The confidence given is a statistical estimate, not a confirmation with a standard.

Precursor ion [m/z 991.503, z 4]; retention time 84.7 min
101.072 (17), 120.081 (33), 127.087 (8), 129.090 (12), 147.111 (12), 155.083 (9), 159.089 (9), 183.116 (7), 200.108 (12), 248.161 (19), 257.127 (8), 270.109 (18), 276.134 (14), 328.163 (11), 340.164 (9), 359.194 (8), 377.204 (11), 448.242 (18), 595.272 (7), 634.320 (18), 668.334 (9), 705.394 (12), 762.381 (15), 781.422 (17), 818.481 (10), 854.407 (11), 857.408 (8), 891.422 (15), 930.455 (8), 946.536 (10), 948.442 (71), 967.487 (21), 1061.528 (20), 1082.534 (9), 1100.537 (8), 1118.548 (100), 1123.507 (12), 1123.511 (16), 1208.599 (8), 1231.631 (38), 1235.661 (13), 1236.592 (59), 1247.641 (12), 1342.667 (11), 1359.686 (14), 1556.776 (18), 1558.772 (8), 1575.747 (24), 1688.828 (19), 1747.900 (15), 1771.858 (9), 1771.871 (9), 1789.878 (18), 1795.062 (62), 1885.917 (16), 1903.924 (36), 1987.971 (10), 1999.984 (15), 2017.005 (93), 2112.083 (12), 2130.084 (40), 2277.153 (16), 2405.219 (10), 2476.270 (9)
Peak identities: 147.11 is y1; 248.16 is y2; 377.20 is y3; 448.24 is y4; 634.32 is y5; 762.38 is y6; 891.42 is y7; 948.44 is y8; 1061.53 is y9; 1118.55 is y10; 1231.63 is y11; 1359.69 is y12; 155.08 is b2; 270.11 is b3; 595.27 is b6; 857.41 is b8; 1123.51 is b10; 1236.59 is b11; 1575.75 is b15; 1688.83 is b16; 1789.88 is b17; 1903.92 is b18; 2017.01 is b19; 2130.08 is b20; 2277.15 is b21; 2405.22 is b22; 2476.27 is b23; 359.19 is y3-H2O; 1100.54 is y10-H2O; 1342.67 is y12-NH3; 1771.87 is b17-H2O; 1885.92 is b18-H2O; 1999.98 is b19-NH3; 2112.08 is b20-H2O; 127.09 is a2; 1208.60 is a11; 276.13 is internal FQ; 328.16 is internal QAQ; 340.16 is internal PGGQ; 101.07 is Imm-Q; 120.08 is Imm-F; 159.09 is Imm-W
Candidate peptides:
#1 GPDPEVYVHEIPGGQLTNLLFQAQQLGLGEQWAETK | 99%
Chemical formula: C179H272N46O56; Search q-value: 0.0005; Observed mass: 3961.983 Da

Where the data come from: For digestion, trypsin was used.